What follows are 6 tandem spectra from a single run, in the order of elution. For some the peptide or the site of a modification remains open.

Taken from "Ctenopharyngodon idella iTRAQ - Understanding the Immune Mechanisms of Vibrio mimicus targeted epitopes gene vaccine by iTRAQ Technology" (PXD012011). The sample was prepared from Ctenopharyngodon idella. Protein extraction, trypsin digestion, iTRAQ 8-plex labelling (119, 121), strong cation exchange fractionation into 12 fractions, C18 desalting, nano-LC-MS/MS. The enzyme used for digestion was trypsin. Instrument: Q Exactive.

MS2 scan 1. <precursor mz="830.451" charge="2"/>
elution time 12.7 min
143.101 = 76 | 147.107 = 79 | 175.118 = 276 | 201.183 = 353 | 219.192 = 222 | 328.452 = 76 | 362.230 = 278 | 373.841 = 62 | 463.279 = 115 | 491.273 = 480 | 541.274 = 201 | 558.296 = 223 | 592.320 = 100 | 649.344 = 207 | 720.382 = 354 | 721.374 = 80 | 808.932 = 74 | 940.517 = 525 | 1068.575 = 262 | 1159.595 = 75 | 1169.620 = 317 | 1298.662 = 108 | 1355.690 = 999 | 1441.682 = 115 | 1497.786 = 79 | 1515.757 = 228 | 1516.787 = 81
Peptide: (+304.21)-GETGAP(+15.99)GLVGPTGAR [70%] / other [30%]
Annotated peaks:
- y1, 175.118
- y6, 558.296
- y10, 940.517
- y12, 1068.575
- y13, 1169.620
- y14, 1298.662
- b1, 362.230
- b2, 491.273
- b3, 592.320
- b4, 649.344
- b5, 720.382
- y6-NH3, 541.274
- a2, 463.279

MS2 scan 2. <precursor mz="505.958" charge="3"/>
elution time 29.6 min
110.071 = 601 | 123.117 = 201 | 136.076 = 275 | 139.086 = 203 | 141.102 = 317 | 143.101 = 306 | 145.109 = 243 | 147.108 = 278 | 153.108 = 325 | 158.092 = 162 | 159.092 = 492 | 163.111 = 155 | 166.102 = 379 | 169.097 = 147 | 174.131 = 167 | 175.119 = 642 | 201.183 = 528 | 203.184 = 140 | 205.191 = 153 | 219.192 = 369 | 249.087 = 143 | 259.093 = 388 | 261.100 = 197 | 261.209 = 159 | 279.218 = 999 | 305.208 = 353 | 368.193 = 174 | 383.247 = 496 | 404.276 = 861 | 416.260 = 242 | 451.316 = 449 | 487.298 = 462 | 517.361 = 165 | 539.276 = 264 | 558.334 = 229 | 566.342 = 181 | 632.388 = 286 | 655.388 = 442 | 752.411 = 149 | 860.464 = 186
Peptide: (+304.21)-VLDNNPAAGLAR selected as M+1 [99%]
Modified residues: an iTRAQ 8-plex tag on the N-terminus; Share of listed intensity explained: 30%; Bonds covered: 8 of 11
Annotated peaks:
- y1, 175.119
- y4, 416.260
- y5, 487.298
- y6, 558.334
- y7, 655.388
- b1, 404.276
- b2, 517.361
- b3, 632.388
- b5, 860.464
- y1-NH3, 158.092
- y8-NH3, 752.411

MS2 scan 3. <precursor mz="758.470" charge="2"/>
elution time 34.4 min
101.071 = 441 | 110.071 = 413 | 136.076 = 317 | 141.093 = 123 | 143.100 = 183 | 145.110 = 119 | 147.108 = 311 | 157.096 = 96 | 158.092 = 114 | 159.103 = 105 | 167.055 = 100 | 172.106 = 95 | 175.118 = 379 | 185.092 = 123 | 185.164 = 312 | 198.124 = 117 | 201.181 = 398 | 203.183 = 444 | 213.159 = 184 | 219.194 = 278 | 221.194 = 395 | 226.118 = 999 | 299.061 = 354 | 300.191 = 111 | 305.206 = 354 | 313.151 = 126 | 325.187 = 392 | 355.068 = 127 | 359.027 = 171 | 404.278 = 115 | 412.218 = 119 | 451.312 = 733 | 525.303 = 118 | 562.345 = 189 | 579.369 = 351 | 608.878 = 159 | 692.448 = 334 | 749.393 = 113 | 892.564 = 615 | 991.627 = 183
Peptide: IVSPQVSLLQK(+304.21) [99%]
Modified residues: an iTRAQ 8-plex tag on K11; Share of listed intensity explained: 34%; Bonds covered: 7 of 10
Annotated peaks:
- y1, 451.312
- y2, 579.369
- y3, 692.448
- y5, 892.564
- y6, 991.627
- y8++, 608.878
- b2, 213.159
- b3, 300.191
- b5, 525.303
- y2-NH3, 562.345
- a2, 185.164
- whole tag, 305.206

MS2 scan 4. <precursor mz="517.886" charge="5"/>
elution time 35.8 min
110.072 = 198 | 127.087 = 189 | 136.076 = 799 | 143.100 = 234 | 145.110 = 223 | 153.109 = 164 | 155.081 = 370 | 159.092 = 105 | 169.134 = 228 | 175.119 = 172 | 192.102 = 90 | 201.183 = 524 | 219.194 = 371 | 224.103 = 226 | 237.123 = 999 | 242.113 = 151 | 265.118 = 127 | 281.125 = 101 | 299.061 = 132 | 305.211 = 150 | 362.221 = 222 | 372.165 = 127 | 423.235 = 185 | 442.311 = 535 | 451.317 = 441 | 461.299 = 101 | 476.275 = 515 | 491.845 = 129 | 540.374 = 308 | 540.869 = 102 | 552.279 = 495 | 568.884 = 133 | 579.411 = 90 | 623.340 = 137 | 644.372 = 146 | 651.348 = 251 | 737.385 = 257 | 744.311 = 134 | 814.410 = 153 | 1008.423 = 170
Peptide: TYFSHWADLSPGSGPVK(+304.21)K(+304.21) [90%]
Modified residues: an iTRAQ 8-plex tag on K17 and an iTRAQ 8-plex tag on K18; Share of listed intensity explained: 45%; Bonds covered: 7 of 17
Annotated peaks:
- y1, 451.317
- y2++, 442.311
- y3++, 491.845
- y4++, 540.374
- y5++, 568.884
- b2, 265.118
- b8, 1008.423
- a2, 237.123
- int(SPG-H2O), 224.103
- int(SPG), 242.113
- int(FSH), 372.165
- imm(H), 110.072
- imm(Y), 136.076
- imm(W), 159.092
- whole tag, 305.211

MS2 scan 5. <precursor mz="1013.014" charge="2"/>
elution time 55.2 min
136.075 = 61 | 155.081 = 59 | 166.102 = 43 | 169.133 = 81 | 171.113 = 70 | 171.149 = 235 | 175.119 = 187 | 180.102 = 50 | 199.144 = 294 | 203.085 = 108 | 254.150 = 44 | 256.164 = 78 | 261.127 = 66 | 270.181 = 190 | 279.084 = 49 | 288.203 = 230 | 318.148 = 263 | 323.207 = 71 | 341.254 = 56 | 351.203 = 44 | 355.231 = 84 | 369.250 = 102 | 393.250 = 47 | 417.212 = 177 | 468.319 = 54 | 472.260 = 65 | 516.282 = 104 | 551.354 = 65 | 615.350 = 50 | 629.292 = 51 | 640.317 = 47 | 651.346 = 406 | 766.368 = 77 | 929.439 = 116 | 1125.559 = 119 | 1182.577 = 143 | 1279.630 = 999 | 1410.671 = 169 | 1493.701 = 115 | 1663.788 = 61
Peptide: VVVGLM(+15.99)MPGPVYDAYELR [99%]
Modified residues: oxidation on M6; Share of listed intensity explained: 87%; Bonds covered: 12 of 17
Annotated peaks:
- y1, 175.119
- y2, 288.203
- y5, 651.346
- y6, 766.368
- y7, 929.439
- y9, 1125.559
- y10, 1182.577
- y11, 1279.630
- y11++, 640.317
- y12, 1410.671
- b2, 199.144
- b4, 355.231
- b5, 468.319
- b6, 615.350
- y13-CH4SO, 1493.701
- b6-CH4SO, 551.354
- a2, 171.149
- int(PG), 155.081
- int(GL), 171.113
- int(GPV), 254.150
- int(VVG), 256.164
- int(LM(+15.99)), 261.127
- int(VGL), 270.181
- int(M(+15.99)M), 279.084
- int(GLM(+15.99)), 318.148
- int(PGPV), 351.203
- int(VVGL), 369.250
- int(GPVY), 417.212
- int(PGPVYD), 629.292
- imm(Y), 136.075

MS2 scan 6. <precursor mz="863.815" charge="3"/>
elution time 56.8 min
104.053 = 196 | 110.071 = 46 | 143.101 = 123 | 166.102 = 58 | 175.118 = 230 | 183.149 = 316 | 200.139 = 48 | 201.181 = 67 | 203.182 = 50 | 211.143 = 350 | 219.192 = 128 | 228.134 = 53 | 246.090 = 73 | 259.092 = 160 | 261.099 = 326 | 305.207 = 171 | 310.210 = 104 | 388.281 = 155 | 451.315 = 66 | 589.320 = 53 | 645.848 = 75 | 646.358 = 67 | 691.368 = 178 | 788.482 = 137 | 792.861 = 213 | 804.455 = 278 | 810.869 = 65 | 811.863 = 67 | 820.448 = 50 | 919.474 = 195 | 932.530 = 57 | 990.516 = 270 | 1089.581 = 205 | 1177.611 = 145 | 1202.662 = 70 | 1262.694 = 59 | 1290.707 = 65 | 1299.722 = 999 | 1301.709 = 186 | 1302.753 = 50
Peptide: K(+304.21)QGGLGSMNIPLVADLTQSISR [90%] / (+304.21)-KQGGLGSMNIPLVADLTQSISR [5%]
The fragments leave the site open.
Modified residues: an iTRAQ 8-plex tag on K1; Share of listed intensity explained: 67%; Bonds covered: 11 of 21
Annotated peaks (best match):
- y1, 175.118
- y6, 691.368
- y7, 804.455
- y8, 919.474
- y9, 990.516
- y10, 1089.581
- y11, 1202.662
- y12, 1299.722
- b5, 788.482
- b7, 932.530
- b9, 1177.611
- b9++, 589.320
- b10, 1290.707
- b10++, 645.848
- y15-H2O++, 820.448
- int(IP-CO), 183.149
- int(NI-CO), 200.139
- int(IP), 211.143
- int(NI), 228.134
- int(MN), 246.090
- int(PLV), 310.210
- imm(M), 104.053